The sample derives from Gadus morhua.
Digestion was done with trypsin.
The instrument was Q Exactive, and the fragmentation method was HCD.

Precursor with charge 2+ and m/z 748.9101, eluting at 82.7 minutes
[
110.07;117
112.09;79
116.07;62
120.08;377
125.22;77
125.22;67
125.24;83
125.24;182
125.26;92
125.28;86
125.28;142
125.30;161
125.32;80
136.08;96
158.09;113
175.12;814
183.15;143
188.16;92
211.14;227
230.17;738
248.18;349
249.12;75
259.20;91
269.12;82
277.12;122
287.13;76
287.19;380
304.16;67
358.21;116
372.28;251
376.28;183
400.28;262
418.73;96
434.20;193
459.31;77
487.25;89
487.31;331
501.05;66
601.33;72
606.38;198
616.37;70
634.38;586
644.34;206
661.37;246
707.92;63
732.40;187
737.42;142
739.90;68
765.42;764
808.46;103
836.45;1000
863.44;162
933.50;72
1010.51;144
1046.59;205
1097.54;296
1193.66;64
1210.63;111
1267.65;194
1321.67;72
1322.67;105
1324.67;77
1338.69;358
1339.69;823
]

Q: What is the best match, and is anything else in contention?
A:
#1 [+229.1629]-GLSFMAPLFER (0.99)

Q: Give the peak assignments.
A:
y1: 175.12
y2: 304.16
y5: 661.37
y6: 732.40
y7: 863.44
y8: 1010.51
y9: 1097.54
y10: 1210.63
b1: 287.19
b2: 400.28
b3: 487.31
b4: 634.38
b5: 765.42
b6: 836.45
b7: 933.50
b8: 1046.59
b9: 1193.66
y1-NH3: 158.09
y2-NH3: 287.13
y3-NH3: 434.20
y5-NH3: 644.34
b4-H2O: 616.37
a1: 259.20
a2: 372.28
a3: 459.31
a4: 606.38
a5: 737.42
a6: 808.46
precursor-H2O²⁺: 739.90
internal PL-CO: 183.15
internal PL: 211.14
internal FE-CO: 249.12
internal FE: 277.12
internal PLF: 358.21
internal PLFE: 487.25
R-NH3 immonium: 112.09
F immonium: 120.08
intact tag: 230.17

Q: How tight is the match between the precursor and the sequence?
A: Theoretical m/z = 748.9103, thus error = -0.2 ppm.

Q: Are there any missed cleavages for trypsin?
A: Zero missed sites.

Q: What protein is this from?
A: VWFA domain-containing protein (A0A8C5F6H0), residues 920 to 930 (not unique: other genes encoding it, 1).